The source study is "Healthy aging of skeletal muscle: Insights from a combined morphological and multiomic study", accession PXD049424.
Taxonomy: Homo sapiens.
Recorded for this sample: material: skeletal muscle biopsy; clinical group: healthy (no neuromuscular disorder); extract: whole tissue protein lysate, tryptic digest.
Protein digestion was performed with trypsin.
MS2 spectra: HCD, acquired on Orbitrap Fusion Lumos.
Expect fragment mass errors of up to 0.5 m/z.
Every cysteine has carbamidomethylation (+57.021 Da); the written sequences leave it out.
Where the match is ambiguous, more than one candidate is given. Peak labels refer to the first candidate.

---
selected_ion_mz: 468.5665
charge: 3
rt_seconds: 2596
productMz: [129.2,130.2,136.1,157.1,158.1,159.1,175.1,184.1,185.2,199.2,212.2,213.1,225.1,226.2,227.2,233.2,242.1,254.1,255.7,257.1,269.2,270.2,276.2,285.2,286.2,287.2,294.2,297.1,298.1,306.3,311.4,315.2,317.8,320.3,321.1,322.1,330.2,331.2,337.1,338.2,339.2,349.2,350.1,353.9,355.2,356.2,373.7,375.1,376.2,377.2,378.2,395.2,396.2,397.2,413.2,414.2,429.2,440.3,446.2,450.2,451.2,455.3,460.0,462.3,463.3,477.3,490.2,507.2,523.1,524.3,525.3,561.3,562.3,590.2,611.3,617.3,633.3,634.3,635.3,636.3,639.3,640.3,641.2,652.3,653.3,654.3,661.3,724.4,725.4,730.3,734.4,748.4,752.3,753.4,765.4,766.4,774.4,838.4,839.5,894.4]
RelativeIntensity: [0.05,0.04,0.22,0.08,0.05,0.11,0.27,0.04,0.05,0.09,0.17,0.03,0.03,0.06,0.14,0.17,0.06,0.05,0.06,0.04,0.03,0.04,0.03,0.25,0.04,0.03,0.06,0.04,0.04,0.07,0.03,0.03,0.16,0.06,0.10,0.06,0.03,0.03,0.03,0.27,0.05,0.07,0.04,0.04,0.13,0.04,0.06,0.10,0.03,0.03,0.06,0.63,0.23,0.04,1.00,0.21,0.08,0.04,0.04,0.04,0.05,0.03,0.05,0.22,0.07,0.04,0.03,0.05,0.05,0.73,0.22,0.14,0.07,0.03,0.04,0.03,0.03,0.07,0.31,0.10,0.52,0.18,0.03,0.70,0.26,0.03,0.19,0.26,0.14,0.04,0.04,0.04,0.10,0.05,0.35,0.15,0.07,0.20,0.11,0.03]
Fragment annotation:
175.1  y1
338.2  y2
524.3  y3
652.3  y4
765.4  y5
894.4  y6
285.2  b2
413.2  b3
639.3  b5
752.3  b6
157.1  y1-H2O
321.1  y2-NH3
635.3  y4-NH3
395.2  b3-H2O
136.1  immonium Y
159.1  immonium W
414.2  b3 isotope
525.3  y3 isotope
636.3  y4-NH3 isotope
640.3  b5 isotope
653.3  y4 isotope
753.4  b6 isotope
766.4  y5 isotope
Proposed sequence: HFQPEIQWYR (0.99)
PTMs: none; Chemical formula: C67H90N18O16; Calculated mass: 1402.6782 Da; Precursor mass error: -0.4 ppm; Share of listed intensity explained: 57%; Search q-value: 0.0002; Source protein: Myomesin-1 (MYOM1, P52179); Order not fixed by the main ion series: H1-F2